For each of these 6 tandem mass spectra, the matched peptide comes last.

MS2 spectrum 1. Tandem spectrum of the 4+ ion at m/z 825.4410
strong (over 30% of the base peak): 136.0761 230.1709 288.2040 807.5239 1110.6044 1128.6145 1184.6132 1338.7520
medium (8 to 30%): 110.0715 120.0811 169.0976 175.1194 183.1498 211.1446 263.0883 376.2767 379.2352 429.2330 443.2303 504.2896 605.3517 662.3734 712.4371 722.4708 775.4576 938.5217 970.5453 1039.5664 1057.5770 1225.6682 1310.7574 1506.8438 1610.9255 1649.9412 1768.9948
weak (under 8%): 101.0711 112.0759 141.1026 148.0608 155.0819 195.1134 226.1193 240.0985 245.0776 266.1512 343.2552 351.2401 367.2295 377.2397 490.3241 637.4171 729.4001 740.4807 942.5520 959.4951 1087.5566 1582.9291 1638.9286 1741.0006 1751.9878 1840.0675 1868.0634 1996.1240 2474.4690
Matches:
1. (+229.16)-HHPQQLSAPLPAPLYSFPGASC(+57.02)PVLDLR selected as M+1 (confident, 99%)
Explained intensity: 62%
Bond coverage: 16 of 27
Matched peaks:
  230.1709 whole tag
  288.2040 y2
  1338.7520 b10
  1184.6132 y11
  1128.6145 b8
  136.0761 imm Y
  1110.6044 b8-H2O
  120.0811 imm F
  183.1498 internal PL-CO
  211.1446 internal PL
  504.2896 b2
  1039.5664 b7-H2O
  1506.8438 b12
  970.5453 b6
  1225.6682 b9
  175.1194 y1
  110.0715 imm H
  169.0976 internal AP
  429.2330 b5++
  1310.7574 a10
  1057.5770 b7
  379.2352 internal APLP
  712.4371 y6
  155.0819 internal PG
  226.1193 internal PQ
  367.2295 b1
  141.1026 internal AP-CO
  729.4001 b4
  266.1512 internal PAP
  101.0711 imm Q
  1087.5566 y10
  942.5520 a6
  959.4951 y8

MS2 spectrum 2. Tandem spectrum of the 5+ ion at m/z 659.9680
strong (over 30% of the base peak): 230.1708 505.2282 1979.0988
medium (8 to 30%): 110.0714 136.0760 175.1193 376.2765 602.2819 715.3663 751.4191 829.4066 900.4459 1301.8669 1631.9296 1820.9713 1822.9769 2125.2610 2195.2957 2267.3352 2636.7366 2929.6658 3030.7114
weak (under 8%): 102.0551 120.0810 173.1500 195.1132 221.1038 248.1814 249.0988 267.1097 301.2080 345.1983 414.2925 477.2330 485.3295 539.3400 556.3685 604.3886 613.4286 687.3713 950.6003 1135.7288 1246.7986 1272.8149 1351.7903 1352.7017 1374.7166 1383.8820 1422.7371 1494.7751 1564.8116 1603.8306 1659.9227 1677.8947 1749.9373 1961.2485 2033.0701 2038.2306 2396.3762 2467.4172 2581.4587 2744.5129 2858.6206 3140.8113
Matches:
1. (+229.16)-DC(+57.02)PLNAEAASSK(+229.16)LQSSNIFTVAK(+229.16)R selected as M+1 (probable, 90%)
Explained intensity: 28%
Bond coverage: 10 of 23
Matched peaks:
  505.2282 b2
  230.1708 whole tag
  900.4459 b6
  715.3663 b4
  2195.2957 y16
  175.1193 y1
  602.2819 b3
  829.4066 b5
  120.0810 imm F
  1351.7903 y10
  477.2330 a2
  950.6003 y6
  687.3713 a4
  345.1983 b1
  102.0551 imm E

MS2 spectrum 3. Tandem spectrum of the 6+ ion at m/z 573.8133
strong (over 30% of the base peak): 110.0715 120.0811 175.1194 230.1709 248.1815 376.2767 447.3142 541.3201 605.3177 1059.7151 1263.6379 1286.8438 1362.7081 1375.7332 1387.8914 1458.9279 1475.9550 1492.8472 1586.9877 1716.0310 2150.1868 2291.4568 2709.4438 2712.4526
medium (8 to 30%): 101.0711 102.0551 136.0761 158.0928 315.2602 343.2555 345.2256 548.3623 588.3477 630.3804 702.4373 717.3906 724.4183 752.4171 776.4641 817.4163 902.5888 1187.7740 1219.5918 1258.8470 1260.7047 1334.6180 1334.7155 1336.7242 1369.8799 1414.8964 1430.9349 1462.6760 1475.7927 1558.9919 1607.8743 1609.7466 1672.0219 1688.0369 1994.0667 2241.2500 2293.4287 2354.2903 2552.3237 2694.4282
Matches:
1. (+229.16)-K(+229.16)K(+229.16)DQVTAQEIFQDNHEDGPTAK(+229.16) plus a sodium ion in place of a proton (+21.982 Da), site not determined (probable, 90%)
Matched peaks:
  1716.0310 b9
  1586.9877 b8
  230.1709 whole tag
  1059.7151 b3
  1458.9279 b7
  1387.8914 b6
  376.2767 y1
  120.0811 imm F
  110.0715 imm H
  447.3142 y2
  1286.8438 b5
  1187.7740 b4
  1558.9919 a8
  101.0711 imm Q
  548.3623 y3
  102.0551 imm E
  1688.0369 a9
  1609.7466 y12
  1258.8470 a5
  702.4373 y5
  1334.6180 y10
  1369.8799 b6-H2O
  1219.5918 y9
  1430.9349 a7
  1462.6760 y11

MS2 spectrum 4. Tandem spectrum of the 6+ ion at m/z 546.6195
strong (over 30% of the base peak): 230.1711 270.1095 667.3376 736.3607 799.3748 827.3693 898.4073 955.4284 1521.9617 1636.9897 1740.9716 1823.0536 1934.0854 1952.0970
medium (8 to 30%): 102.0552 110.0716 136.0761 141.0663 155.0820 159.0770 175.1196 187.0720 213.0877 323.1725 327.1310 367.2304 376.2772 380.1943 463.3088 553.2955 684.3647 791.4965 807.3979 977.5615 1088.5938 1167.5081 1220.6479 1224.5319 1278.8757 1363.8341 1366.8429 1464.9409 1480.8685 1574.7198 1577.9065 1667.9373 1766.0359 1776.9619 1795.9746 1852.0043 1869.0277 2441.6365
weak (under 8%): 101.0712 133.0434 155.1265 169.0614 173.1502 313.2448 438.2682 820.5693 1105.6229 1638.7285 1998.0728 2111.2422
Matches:
1. (+229.16)-HADNC(+57.02)AGPDGVEGEN(+0.98)GGETK(+229.16)K(+229.16)SK(+229.16) (confident, 98%)
Explained intensity: 68%
Bond coverage: 19 of 22
Matched peaks:
  1521.9617 y8
  1636.9897 y9
  1823.0536 y11
  230.1711 whole tag
  955.4284 b7
  1952.0970 y12
  827.3693 b5
  270.1095 internal GPD
  898.4073 b6
  667.3376 b4
  799.3748 a5
  1934.0854 y12-H2O
  102.0552 imm E
  159.0770 internal AD-CO
  213.0877 internal PD
  1167.5081 b9
  1278.8757 y5
  187.0720 internal AD
  110.0716 imm H
  327.1310 internal GPDG
  376.2772 y1
  553.2955 b3
  1224.5319 b10
  1766.0359 y10
  367.2304 b1
  1464.9409 y7
  463.3088 y2
  155.0820 internal GP
  133.0434 imm C(cam)
  820.5693 y3
  438.2682 b2

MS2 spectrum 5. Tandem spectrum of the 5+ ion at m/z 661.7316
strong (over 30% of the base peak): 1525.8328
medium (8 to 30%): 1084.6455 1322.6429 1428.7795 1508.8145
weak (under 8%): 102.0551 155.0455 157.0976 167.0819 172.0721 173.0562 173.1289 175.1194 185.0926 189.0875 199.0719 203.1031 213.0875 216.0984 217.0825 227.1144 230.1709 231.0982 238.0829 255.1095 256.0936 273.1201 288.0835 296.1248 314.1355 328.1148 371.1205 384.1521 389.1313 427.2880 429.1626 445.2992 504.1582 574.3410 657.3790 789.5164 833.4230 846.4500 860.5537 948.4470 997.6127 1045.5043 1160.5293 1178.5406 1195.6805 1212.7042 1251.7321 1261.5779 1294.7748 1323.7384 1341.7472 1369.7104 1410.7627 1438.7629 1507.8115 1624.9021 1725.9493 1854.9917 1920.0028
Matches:
1. GNTESK(+229.16)TDGDDTETVPSEQSHASGK(+229.16)LR (confident, 99%)
Explained intensity: 84%
Bond coverage: 15 of 26
Matched peaks:
  1525.8328 y12
  1428.7795 y11
  1508.8145 y12-NH3
  1084.6455 y8
  1212.7042 y9
  1341.7472 y10
  230.1709 whole tag
  997.6127 y7
  172.0721 b2
  1624.9021 y13
  860.5537 y6
  1725.9493 y14
  231.0982 internal TE
  175.1194 y1
  213.0875 internal TE-H2O
  1323.7384 y10-H2O
  314.1355 internal PSE
  1410.7627 y11-H2O
  789.5164 y5
  217.0825 internal ES
  185.0926 internal PS
  255.1095 b3-H2O
  445.2992 internal SK(+229.16)
  102.0551 imm E
  273.1201 b3
  203.1031 internal TE-CO
  574.3410 internal ESK(+229.16)
  155.0455 b2-NH3
  1195.6805 y9-NH3
  288.0835 internal DGD
  427.2880 internal SK(+229.16)-H2O
  1854.9917 y15
  389.1313 internal TDGD
  199.0719 internal ES-H2O
  296.1248 internal PSE-H2O
  157.0976 internal PS-CO
  167.0819 internal PS-H2O
  1507.8115 y12-H2O
  846.4500 b6
  189.0875 internal ES-CO
  256.0936 b3-NH3
  384.1521 b4-H2O
  216.0984 internal NT
  1045.5043 b8-NH3
  173.0562 internal DG

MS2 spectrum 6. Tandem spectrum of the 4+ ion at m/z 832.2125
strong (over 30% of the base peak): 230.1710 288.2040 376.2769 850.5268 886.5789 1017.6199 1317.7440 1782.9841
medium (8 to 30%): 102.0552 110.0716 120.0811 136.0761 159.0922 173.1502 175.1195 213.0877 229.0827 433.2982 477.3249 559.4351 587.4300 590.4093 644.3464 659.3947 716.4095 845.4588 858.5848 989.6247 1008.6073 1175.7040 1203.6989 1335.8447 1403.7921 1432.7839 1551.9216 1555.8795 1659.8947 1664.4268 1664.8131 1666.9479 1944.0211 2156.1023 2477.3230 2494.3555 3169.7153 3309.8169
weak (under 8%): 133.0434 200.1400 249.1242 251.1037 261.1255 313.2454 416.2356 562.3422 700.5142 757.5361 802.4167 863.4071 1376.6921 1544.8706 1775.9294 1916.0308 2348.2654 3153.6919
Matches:
1. (+229.16)-K(+229.16)LGEMWNNLN(+0.98)DSEK(+229.16)QPYITK(+229.16) (probable, 95%)
Explained intensity: 52%
Bond coverage: 16 of 19
Matched peaks:
  230.1710 whole tag
  886.5789 b4
  850.5268 y5
  1317.7440 b7
  1017.6199 b5
  376.2769 y1
  477.3249 y2
  159.0922 imm W
  1203.6989 b6
  1175.7040 a6
  1551.9216 y9
  858.5848 a4
  590.4093 y3
  587.4300 b1
  1666.9479 y10
  989.6247 a5
  1659.8947 b10
  136.0761 imm Y
  102.0552 imm E
  559.4351 a1
  1335.8447 y7
  757.5361 b3
  2348.2654 b14
  1544.8706 b9
  700.5142 b2

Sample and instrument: The sample was obtained from Homo sapiens. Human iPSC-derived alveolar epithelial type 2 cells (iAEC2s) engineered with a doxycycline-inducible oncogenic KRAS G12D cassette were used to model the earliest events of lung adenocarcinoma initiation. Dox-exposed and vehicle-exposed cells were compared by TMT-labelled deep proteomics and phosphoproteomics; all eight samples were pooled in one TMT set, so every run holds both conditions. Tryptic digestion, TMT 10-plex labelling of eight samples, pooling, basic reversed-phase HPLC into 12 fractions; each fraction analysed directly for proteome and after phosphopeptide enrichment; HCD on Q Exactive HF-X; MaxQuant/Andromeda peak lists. Cleavage enzyme: trypsin. Tandem mass spectra were obtained on Q Exactive HF-X. The software merged each recognised isotope cluster into one peak at charge 1.